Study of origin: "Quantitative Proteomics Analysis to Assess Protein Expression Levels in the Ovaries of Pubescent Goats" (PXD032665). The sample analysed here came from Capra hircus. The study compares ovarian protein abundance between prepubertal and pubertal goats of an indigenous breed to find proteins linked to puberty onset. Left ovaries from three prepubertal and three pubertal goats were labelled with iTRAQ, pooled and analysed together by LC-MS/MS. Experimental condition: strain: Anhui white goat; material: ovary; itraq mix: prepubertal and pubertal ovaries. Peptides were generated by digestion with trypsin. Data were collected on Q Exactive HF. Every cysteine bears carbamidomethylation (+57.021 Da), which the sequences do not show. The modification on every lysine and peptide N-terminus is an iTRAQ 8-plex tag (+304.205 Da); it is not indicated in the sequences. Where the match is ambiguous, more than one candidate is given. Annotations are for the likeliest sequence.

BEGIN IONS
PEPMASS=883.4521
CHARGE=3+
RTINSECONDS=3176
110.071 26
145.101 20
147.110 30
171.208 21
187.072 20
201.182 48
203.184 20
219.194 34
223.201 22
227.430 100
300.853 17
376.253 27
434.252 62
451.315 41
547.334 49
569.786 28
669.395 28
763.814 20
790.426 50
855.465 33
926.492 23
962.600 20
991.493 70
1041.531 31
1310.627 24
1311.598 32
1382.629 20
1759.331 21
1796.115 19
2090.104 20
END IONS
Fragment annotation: [(451.315, "y1+"), (669.395, "y3+"), (855.465, "y5+"), (926.492, "y6+"), (1041.531, "y7+"), (434.252, "b1+"), (547.334, "b2+"), (790.426, "b5+"), (991.493, "b7+"), (1310.627, "b10+"), (187.072, "internal GE")]
Best candidate: ELGGESNFGDALLDAGESMK
Confidence in the match: near certain
Mods: only the fixed ones; Share of listed intensity explained: 44%